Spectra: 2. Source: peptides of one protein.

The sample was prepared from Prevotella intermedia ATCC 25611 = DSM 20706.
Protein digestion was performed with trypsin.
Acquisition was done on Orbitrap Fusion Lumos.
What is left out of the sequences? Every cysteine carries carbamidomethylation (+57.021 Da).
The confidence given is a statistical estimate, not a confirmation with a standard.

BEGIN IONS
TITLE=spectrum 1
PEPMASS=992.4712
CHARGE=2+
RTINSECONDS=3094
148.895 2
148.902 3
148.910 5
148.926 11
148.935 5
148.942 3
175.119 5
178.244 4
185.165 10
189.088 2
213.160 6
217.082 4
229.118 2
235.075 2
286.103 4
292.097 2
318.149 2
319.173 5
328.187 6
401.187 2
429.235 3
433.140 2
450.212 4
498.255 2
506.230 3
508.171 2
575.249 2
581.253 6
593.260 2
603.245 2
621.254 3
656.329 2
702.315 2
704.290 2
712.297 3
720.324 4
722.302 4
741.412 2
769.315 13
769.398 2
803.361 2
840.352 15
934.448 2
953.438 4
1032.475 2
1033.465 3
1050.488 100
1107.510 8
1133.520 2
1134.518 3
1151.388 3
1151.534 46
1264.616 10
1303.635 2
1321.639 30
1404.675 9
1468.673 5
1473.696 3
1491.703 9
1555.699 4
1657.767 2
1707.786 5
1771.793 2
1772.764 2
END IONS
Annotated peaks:
175.119 → y1 +R
319.173 → y3 +GS
450.212 → y4 +M
581.253 → y5 +M
712.297 → y6 +M
769.315 → y7 +G
840.352 → y8 +A
953.438 → y9 +L
1050.488 → y10 +P
1151.534 → y11 +T
1264.616 → y12 +L
1321.639 → y13 +G
1468.673 → y14 +M(+15.99)
1555.699 → y15 +S
1771.793 → y17 +DT
213.160 → b2 +VI
328.187 → b3 +D
429.235 → b4 +T
720.324 → b7 +SM(+15.99)G
934.448 → b9 +LT
1032.475 → y10-H2O
1033.465 → y10-NH3
1133.520 → y11-H2O
1134.518 → y11-NH3
1303.635 → y13-H2O
1404.675 → y14-CH4SO
1491.703 → y15-CH4SO
1707.786 → y17-CH4SO
498.255 → b5-H2O
656.329 → b7-CH4SO
702.315 → b7-H2O
185.165 → a2
189.088 → internal-TS
217.082 → internal-DT
229.118 → internal-ID
235.075 → internal-SM(+15.99)
292.097 → internal-SM(+15.99)G
318.149 → internal-M(+15.99)GL
Possible peptides:
#1 VIDTSM(+15.99)GLTPLAGMMMGSR 99%

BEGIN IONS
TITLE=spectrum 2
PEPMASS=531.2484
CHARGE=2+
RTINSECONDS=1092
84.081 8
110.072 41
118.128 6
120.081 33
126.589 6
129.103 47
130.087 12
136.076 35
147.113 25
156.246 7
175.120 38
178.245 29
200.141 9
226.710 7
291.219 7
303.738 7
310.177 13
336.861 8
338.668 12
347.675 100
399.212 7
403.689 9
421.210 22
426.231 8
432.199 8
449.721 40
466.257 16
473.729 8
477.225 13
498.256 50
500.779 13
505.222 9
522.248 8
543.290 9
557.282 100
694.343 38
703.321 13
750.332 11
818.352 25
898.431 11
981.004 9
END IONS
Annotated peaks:
175.120 → y1 +R
399.212 → y3 +SH
557.282 → y5 +GT
694.343 → y6 +H
347.675 → y6++
421.210 → y7++ +F
898.431 → y8 +G
449.721 → y8++
505.222 → b4
750.332 → b7 +GTS
338.668 → y6-H2O++
477.225 → a4
522.248 → prec-H2O++
110.072 → imm. H
120.081 → imm. F
136.076 → imm. Y
Possible peptides:
#1 YGFHGTSHR 99%

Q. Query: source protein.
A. Acetate kinase (ackA, A0A1P8JJ29).

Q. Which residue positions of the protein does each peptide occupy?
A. YGFHGTSHR (177-185), VIDTSMGLTPLAGMMMGSR (223-241).

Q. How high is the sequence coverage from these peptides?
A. 28 of its 401 residues (7%).